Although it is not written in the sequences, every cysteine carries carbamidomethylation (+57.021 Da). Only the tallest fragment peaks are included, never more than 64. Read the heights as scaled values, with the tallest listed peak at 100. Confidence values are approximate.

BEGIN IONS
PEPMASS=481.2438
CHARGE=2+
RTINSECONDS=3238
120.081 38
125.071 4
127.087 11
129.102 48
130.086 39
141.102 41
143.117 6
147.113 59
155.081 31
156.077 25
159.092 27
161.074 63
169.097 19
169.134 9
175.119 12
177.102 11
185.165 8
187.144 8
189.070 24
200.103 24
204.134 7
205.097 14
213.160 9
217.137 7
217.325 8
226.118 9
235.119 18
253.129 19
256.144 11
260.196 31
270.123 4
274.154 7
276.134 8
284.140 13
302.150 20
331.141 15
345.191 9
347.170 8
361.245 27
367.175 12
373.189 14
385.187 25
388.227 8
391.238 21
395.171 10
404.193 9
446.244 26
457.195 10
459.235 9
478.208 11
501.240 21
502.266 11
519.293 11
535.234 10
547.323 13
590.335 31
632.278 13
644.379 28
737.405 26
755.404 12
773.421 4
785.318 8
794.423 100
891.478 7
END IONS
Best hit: GMEPWTLK
Match confidence: very strong
Modifications: none | Elemental formula: C44H68N10O12S | Theoretical neutral mass: 960.4739 Da | Share of listed intensity explained: 34% | Backbone bonds with an ion: 6 of 7 | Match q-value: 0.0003 | Species: Mus musculus | Precursor neutral mass: 960.473 Da | Stretches of unproven order: G1-M2
Interpreted peaks: 129.102 is y1-18 | 130.086 is y1-17 | 147.113 is y1 | 159.092 is immonium W | 161.074 is a2 | 189.070 is b2 | 260.196 is y2 | 361.245 is y3 | 367.175 is internal PWT-18 | 385.187 is internal PWT | 547.323 is y4 | 644.379 is y5 | 755.404 is y6-18 | 773.421 is y6

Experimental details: Biological source: Mus musculus. Proteins were cut into peptides with trypsin. MS/MS on Q Exactive, fragmentation by HCD.